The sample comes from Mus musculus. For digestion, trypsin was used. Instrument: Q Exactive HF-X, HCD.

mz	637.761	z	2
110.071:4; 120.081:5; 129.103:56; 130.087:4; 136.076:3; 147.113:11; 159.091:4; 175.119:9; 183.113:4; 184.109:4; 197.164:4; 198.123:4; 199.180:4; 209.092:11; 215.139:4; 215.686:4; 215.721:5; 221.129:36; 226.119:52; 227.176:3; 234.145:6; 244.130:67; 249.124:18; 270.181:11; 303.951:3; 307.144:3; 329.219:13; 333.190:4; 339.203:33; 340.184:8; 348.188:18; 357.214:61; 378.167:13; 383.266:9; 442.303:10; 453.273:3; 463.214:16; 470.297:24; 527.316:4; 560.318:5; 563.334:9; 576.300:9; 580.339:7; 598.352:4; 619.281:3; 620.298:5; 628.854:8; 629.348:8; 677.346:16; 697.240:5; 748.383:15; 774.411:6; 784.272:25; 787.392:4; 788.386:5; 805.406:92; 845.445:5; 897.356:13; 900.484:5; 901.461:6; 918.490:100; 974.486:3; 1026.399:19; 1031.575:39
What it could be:
* TFEISC[+57.0215]C[+57.0215]SDR (confidence 90%)
PTMs: carbamidomethylation on C6 and carbamidomethylation on C7
Calculated mass: 1273.5067 Da
Species: Mus musculus
Order not fixed by the main ion series: T1-F2, C6-D9
Assigned peaks: F immonium 120.08, y1 175.12, a2 221.13, b2 249.12, b3 378.17, y5 697.24, y6 784.27, y7 897.36, y8 1026.40
Probable co-eluting peptide: DKILGATIDNSK/2 at m/z 637.85, with y1 147.11, y2 234.15, b2 244.13, y3 348.19, b3 357.21, y4 463.21, b4 470.30, b5 527.32, y5 576.30, b6 598.35, y6 677.35, y7 748.38, y8 805.41, y9 918.49, y10 1031.58